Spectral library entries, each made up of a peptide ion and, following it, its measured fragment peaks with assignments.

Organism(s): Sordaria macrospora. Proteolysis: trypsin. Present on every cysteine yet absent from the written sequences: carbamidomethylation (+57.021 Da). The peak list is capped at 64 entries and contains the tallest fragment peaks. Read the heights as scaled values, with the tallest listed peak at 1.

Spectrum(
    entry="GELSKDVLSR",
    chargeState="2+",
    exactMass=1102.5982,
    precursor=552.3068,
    peakList=[(79.328, 0.01), (84.081, 0.05, "K-17 immonium"), (86.097, 0.58, "L/I immonium"), (102.055, 0.01, "E immonium"), (112.087, 0.01, "R-17 immonium"), (126.456, 0.02), (126.476, 0.02), (129.102, 0.30), (141.066, 0.09), (147.113, 0.02), (158.092, 0.02, "y(1)-17"), (159.076, 0.19, "a(2)"), (173.129, 0.02, "internal-LS-28"), (175.118, 0.13, "y(1)"), (187.071, 0.50, "b(2)"), (198.124, 0.04, "internal-SK-18"), (201.124, 0.08, "internal-LS"), (215.101, 0.01, "internal-DV"), (216.134, 0.17, "internal-SK"), (228.806, 0.01), (245.125, 0.02, "y(2)-17"), (255.134, 0.01), (262.152, 0.09, "y(2)"), (272.161, 0.03, "a(3)"), (286.139, 0.02), (300.156, 0.17, "b(3)"), (301.789, 0.03), (335.334, 0.01), (342.166, 0.02), (350.702, 0.02, "y(6)-17^2"), (359.217, 0.09, "y(6)^2"), (369.176, 0.04, "b(4)-18"), (375.235, 0.13, "y(3)"), (387.189, 0.08, "b(4)"), (393.727, 0.02, "y(7)-18^2"), (402.732, 0.18, "y(7)^2"), (444.244, 0.01, "internal-LSKD"), (450.267, 0.02, "y(8)-18^2"), (459.275, 0.39, "y(8)^2"), (474.303, 0.42, "y(4)"), (502.784, 0.02), (512.798, 0.02), (514.786, 0.03, "y(9)-18^2"), (523.793, 0.02, "y(9)^2"), (534.300, 0.03), (543.305, 0.10, "prec-18^2"), (589.330, 0.78, "y(5)"), (630.310, 0.06, "b(6)"), (700.396, 0.02, "y(6)-17"), (717.425, 0.47, "y(6)"), (729.378, 0.02, "b(7)"), (786.445, 0.08, "y(7)-18"), (787.430, 0.02, "y(7)-17"), (788.069, 0.02), (804.459, 1.00, "y(7)"), (842.455, 0.02, "b(8)"), (917.540, 0.27, "y(8)")]
)
Confidence: confident, 99%

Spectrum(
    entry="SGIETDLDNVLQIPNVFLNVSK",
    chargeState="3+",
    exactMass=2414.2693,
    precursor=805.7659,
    peakList=[(197.128, 0.02), (212.103, 0.09, "internal-PN"), (214.119, 0.01, "internal-NV"), (214.155, 0.02, "internal-LQ-28"), (230.078, 0.01, "internal-DN"), (234.144, 0.04, "y(2)"), (242.149, 0.07, "internal-LQ"), (258.144, 0.03, "b(3)"), (311.172, 0.07, "internal-PNV"), (387.187, 0.01, "b(4)"), (413.218, 0.01), (430.240, 0.01), (432.225, 0.01), (442.226, 0.03, "internal-LDNV"), (447.257, 0.05, "y(4)"), (458.237, 0.03, "internal-PNVF"), (474.267, 0.01, "internal-NVFL"), (554.295, 0.01), (557.250, 0.01), (560.338, 0.07, "y(5)"), (571.324, 0.02, "internal-PNVFL"), (585.250, 0.01, "b(6)-18"), (603.256, 0.01, "b(6)"), (658.303, 0.01), (668.336, 0.01), (685.364, 0.03, "internal-PNVFLN"), (698.331, 0.01, "b(7)-18"), (707.407, 0.12, "y(6)"), (716.345, 0.02, "b(7)"), (767.408, 0.02), (769.340, 0.02), (784.438, 0.05, "y(14)-17^2"), (785.430, 0.02), (813.351, 0.01), (831.367, 0.02, "b(8)"), (871.466, 0.01), (883.423, 0.01), (920.518, 0.05, "y(8)"), (927.398, 0.02, "b(9)-18"), (928.391, 0.03, "b(9)-17"), (929.380, 0.01), (945.416, 0.07, "b(9)"), (946.401, 0.03), (1000.531, 0.06), (1009.459, 0.01), (1016.466, 0.01), (1017.570, 1.00, "y(9)"), (1026.462, 0.08), (1044.483, 0.26, "b(10)"), (1130.656, 0.06, "y(10)"), (1140.547, 0.02, "b(11)-17"), (1157.559, 0.04, "b(11)"), (1158.540, 0.02), (1241.679, 0.03, "y(11)-17"), (1258.710, 0.02, "y(11)"), (1268.606, 0.02, "b(12)-17"), (1285.626, 0.02, "b(12)"), (1371.796, 0.01, "y(12)"), (1372.782, 0.02)]
)
Confidence: confident, 99%

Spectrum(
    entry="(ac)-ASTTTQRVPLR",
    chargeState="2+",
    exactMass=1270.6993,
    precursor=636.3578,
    peakList=[(90.852, 0.03), (90.867, 0.04), (105.926, 0.03), (105.946, 0.04), (112.087, 0.06, "R-17 immonium"), (126.456, 0.04), (126.466, 0.08), (126.481, 0.04), (143.082, 0.04), (149.986, 0.04), (175.119, 1.00, "y(1)"), (201.086, 0.06, "b(2)"), (201.124, 0.03), (256.132, 0.04), (284.125, 0.13, "b(3)-18"), (301.787, 0.09), (302.137, 0.04, "b(3)"), (356.040, 0.04), (357.176, 0.05), (362.474, 0.04), (367.163, 0.06), (368.229, 0.27, "y(3)-17"), (385.171, 0.24, "b(4)-18"), (385.255, 0.44, "y(3)"), (466.553, 0.05), (484.325, 0.19, "y(4)"), (486.218, 0.10, "b(5)-18"), (553.318, 0.06), (614.341, 0.66), (621.341, 0.11), (623.398, 0.19, "y(5)-17"), (627.351, 0.57, "prec-18^2"), (664.838, 0.06), (751.459, 0.21, "y(6)-17"), (753.339, 0.06), (788.383, 0.26, "b(7)"), (801.404, 0.05), (802.424, 0.06), (852.509, 0.33, "y(7)-17"), (859.464, 0.11, "a(8)"), (868.461, 0.10), (887.458, 0.29, "b(8)"), (953.552, 0.30, "y(8)-17"), (1054.594, 0.06, "y(9)-17"), (1069.604, 0.36, "a(10)"), (1097.587, 0.66, "b(10)")]
)
Confidence: confident, 99%